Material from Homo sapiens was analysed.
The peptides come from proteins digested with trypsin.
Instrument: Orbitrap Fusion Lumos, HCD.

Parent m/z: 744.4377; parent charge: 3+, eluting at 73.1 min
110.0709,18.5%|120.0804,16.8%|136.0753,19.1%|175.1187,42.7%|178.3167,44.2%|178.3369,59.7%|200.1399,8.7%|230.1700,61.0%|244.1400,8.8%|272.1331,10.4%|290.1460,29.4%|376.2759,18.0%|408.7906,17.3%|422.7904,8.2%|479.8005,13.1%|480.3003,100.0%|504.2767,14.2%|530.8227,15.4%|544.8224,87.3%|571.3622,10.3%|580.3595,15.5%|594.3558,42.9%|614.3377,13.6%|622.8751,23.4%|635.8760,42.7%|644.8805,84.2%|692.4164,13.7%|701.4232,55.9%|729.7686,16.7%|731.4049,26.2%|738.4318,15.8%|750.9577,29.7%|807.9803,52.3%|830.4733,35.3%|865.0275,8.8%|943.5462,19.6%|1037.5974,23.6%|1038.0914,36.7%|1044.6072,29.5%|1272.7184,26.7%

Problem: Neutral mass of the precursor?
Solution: 2230.291 Da. Working: subtract the proton mass 1.00728 from the m/z, then multiply by 3.

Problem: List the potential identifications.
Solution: (+229.16)-TK(+229.16)GVDEVTIVNILTN(+0.98)R
Assignment confidence: high

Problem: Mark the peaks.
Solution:
y1+ 175.1187
y2+ 290.1460
y4+ 504.2767
y6+ 731.4049
y7+ 830.4733
y9+ 1044.6072
y11+ 1272.7184
b4++ 422.7904
b5++ 480.3003
b6++ 544.8224
b7++ 594.3558
b8++ 644.8805
b9++ 701.4232
b10++ 750.9577
b11++ 807.9803
y2-H2O+ 272.1331
b8-H2O++ 635.8760
b9-H2O++ 692.4164
precursor-H2O+++ 738.4318
cleaved tag 230.1700